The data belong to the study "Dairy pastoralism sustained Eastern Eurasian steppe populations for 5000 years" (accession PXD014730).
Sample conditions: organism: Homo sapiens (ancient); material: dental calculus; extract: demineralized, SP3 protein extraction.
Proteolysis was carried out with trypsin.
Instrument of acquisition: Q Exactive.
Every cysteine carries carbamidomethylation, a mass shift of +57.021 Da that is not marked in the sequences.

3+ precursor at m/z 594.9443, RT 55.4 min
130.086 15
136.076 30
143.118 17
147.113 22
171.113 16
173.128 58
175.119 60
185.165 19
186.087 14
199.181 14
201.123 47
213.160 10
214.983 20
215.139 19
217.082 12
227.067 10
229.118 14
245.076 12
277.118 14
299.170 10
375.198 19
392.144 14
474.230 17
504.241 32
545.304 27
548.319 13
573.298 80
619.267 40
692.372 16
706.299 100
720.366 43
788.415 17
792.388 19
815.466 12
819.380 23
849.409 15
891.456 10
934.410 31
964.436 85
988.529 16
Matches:
- RESTVFEDLSDEAER 0.99
Precursor error: +2.4 ppm; Explained intensity: 73%; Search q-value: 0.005; Precursor neutral mass: 1781.811 Da
Interpreted peaks: 173.128 -> int. TV-CO; 175.119 -> y1; 201.123 -> int. TV; 217.082 -> int. ES; 227.067 -> int. ED-H2O; 229.118 -> int. DL; 245.076 -> int. ED; 277.118 -> int. FE; 375.198 -> y3; 392.144 -> int. FED; 474.230 -> b4; 504.241 -> y4; 545.304 -> a5; 573.298 -> b5; 619.267 -> y5; 692.372 -> a6; 706.299 -> y6; 720.366 -> b6; 819.380 -> y7; 849.409 -> b7; 934.410 -> y8; 964.436 -> b8